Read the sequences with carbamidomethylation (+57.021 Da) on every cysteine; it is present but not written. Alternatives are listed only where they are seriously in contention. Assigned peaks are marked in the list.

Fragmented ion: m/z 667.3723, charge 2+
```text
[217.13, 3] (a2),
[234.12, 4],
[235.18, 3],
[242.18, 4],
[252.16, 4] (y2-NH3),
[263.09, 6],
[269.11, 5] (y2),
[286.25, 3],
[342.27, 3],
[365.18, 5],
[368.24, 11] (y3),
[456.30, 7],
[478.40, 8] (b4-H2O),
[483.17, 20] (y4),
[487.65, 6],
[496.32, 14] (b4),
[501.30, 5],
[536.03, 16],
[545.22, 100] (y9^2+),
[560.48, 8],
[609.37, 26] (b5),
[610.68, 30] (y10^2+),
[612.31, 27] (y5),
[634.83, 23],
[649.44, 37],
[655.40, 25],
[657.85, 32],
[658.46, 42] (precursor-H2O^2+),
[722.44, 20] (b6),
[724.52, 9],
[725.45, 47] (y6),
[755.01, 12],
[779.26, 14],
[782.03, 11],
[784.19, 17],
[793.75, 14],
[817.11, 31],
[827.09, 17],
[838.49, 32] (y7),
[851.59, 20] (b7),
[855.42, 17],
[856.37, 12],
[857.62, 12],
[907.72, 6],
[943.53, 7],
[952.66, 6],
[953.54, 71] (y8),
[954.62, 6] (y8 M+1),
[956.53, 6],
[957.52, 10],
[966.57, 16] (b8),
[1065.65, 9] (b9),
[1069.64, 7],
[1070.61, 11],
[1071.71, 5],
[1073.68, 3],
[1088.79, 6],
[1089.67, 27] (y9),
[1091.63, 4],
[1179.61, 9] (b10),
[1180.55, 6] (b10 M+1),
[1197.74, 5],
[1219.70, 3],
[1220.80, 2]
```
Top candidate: LMK[Label:13C(6)15N(2)]DIIEDVNK[Label:13C(6)15N(2)]
Match confidence: firm
PTMs: a heavy SILAC label on K3 and a heavy SILAC label on K11 | Elemental formula: C45[13C]12H100N10[15N]4O19S | Precursor error: +0.5 ppm | Cleavages seen: 10 of 10 | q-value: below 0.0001 | Precursor neutral mass: 1332.730 Da | Order taken from the database: none

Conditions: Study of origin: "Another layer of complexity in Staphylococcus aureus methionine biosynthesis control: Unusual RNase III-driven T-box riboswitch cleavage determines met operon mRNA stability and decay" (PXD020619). In terms of species, the sample is from Staphylococcus aureus subsp. aureus str. Newman. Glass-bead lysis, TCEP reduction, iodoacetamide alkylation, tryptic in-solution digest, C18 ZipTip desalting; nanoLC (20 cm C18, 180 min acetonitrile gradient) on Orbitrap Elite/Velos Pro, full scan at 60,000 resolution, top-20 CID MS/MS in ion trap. The sample was digested using trypsin. The fragment scans are low resolution (about ±0.5 m/z).